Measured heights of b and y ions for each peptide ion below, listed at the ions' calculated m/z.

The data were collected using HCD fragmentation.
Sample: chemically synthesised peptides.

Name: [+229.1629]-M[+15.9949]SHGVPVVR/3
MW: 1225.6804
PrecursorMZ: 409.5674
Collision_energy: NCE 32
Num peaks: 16
175.119 27 y1
235.658 15 y4++
274.187 7 y2
301.152 30 b3++
329.663 33 b4++
373.256 8 y3
377.206 3 b1
379.197 4 b5++
382.232 2 y7++
464.238 5 b2
470.309 100 y4
569.377 5 y5
601.297 2 b3
626.398 22 y6
658.318 8 b4
757.386 3 b5

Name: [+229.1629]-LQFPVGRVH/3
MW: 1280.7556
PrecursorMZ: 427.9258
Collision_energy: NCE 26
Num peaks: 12
156.077 6 y1
332.698 32 y6++
343.254 12 b1
406.232 2 y7++
468.268 52 y4
471.313 100 b2
514.316 7 b7++
563.850 4 b8++
567.336 41 y5
618.381 64 b3
664.389 78 y6
811.457 3 y7

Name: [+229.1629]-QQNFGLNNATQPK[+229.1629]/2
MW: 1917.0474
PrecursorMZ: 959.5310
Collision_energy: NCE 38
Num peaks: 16
358.229 29 b1
376.276 16 y1
473.328 100 y2
486.287 17 b2
600.330 20 b3
702.435 6 y4
747.399 9 b4
773.472 4 y5
804.420 11 b5
887.515 2 y6
917.504 6 b6
1001.558 2 y7
1031.547 5 b7
1145.590 4 b8
1216.627 1 b9
1317.675 2 b10

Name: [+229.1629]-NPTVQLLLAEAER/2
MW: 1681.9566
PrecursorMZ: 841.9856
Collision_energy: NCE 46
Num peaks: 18
175.119 94 y1
304.162 6 y2
344.213 100 b1
375.199 37 y3
441.266 12 b2
504.241 5 y4
542.314 34 b3
575.278 14 y5
641.382 30 b4
688.362 12 y6
769.441 60 b5
801.446 10 y7
882.525 22 b6
914.531 7 y8
995.609 6 b7
1042.589 7 y9
1141.658 7 y10
1339.758 9 y12

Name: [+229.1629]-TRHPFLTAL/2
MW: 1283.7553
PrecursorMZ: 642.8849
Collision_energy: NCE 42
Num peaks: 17
132.102 13 y1
203.139 15 y2
331.218 7 b1
361.219 26 b4++
434.753 100 b5++
487.319 38 b2
491.295 41 b6++
541.819 18 b7++
564.339 7 y5
577.338 7 b8++
624.378 14 b3
661.392 3 y6
721.431 2 b4
798.451 4 y7
868.499 8 b5
981.583 3 b6
1082.631 1 b7

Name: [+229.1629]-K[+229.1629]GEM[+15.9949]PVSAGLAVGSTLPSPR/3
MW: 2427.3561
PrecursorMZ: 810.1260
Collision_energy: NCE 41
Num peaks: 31
175.119 10 y1
272.172 19 y2
294.218 4 b1++
322.728 6 b2++
359.204 6 y3
387.250 100 b3++
456.257 36 y4
457.259 11 y9++
460.767 37 b4++
509.294 6 b5++
558.828 16 b6++
569.341 14 y5
587.428 10 b1
602.344 12 b7++
637.863 7 b8++
644.450 5 b2
666.373 23 b9++
670.388 10 y6
722.915 9 b10++
757.420 9 y7
758.434 10 b11++
773.492 26 b3
814.442 54 y8
913.510 29 y9
920.528 5 b4
984.547 32 y10
1097.631 7 y11
1154.653 15 y12
1225.690 10 y13
1312.722 18 y14
1508.843 6 y16

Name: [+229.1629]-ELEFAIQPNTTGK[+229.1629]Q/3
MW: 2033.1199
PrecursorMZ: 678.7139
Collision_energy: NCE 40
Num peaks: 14
147.076 12 y1
359.213 18 b1
472.297 15 b2
504.334 12 y2
561.356 35 y3
601.339 76 b3
662.403 24 y4
748.408 87 b4
763.451 17 y5
819.445 100 b5
877.494 11 y6
932.529 18 b6
974.547 36 y7
1060.588 7 b7

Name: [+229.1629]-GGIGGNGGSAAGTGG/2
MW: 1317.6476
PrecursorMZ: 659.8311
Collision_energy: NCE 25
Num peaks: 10
234.108 22 y3
291.130 27 y4
362.167 20 y5
433.204 10 y6
685.383 22 b6
799.426 13 b8
886.458 35 b9
957.495 71 b10
1028.532 100 b11
1085.554 34 b12

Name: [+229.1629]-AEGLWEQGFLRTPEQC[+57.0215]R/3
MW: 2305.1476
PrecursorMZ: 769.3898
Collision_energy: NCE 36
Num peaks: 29
175.119 63 y1
301.207 27 b1
335.150 8 y2
345.155 5 y5++
395.679 2 y6++
430.250 27 b2
463.208 38 y3
473.730 4 y7++
487.271 27 b3
600.355 100 b4
632.317 8 y10++
689.304 58 y5
696.346 61 y11++
758.909 26 b11++
786.435 61 b5
790.351 38 y6
809.433 10 b12++
853.907 15 y13++
910.449 5 y14++
915.477 59 b6
922.481 43 b14++
938.960 40 y15++
986.510 22 b15++
1003.481 27 y16++
1043.536 31 b7
1066.525 28 b16++
1100.557 24 b8
1247.626 26 b9
1360.710 4 b10